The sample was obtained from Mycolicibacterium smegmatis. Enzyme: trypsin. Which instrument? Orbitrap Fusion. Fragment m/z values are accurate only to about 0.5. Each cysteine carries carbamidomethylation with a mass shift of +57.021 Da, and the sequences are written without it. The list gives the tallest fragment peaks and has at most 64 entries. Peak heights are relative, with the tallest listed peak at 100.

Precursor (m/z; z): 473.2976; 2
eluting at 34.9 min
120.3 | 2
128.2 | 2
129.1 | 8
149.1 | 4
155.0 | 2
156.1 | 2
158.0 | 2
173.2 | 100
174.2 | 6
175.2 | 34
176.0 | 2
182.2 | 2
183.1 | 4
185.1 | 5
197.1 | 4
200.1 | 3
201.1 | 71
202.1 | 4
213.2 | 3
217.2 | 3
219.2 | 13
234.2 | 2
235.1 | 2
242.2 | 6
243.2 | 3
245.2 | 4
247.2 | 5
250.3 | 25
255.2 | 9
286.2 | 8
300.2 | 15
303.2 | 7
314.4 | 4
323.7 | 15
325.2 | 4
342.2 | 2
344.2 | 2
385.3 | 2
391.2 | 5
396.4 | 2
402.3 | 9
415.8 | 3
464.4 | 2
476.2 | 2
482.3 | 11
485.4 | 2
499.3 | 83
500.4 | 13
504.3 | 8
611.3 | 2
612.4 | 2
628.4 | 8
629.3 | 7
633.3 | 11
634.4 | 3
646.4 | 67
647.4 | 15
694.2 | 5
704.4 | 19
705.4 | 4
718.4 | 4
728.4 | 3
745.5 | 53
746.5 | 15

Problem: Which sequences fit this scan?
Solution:
1. SLVFPVKR, 0.99

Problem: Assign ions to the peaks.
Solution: {"175.2": "y1", "303.2": "y2", "402.3": "y3", "499.3": "y4", "250.3": "y4 2+", "646.4": "y5", "323.7": "y5 2+", "745.5": "y6", "201.1": "b2", "300.2": "b3", "286.2": "y2-NH3", "482.3": "y4-NH3", "628.4": "y5-H2O", "183.1": "b2-H2O", "173.2": "a2", "500.4": "y4 isotope", "647.4": "y5 isotope", "746.5": "y6 isotope"}

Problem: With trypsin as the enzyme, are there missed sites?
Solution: 1 missed: after K7.

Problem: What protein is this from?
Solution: Carbamoyl phosphate synthase large chain (carB, A0QWS5), residues 985 to 992.

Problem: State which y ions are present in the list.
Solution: y1, y2, y3, y4, y5 and y6.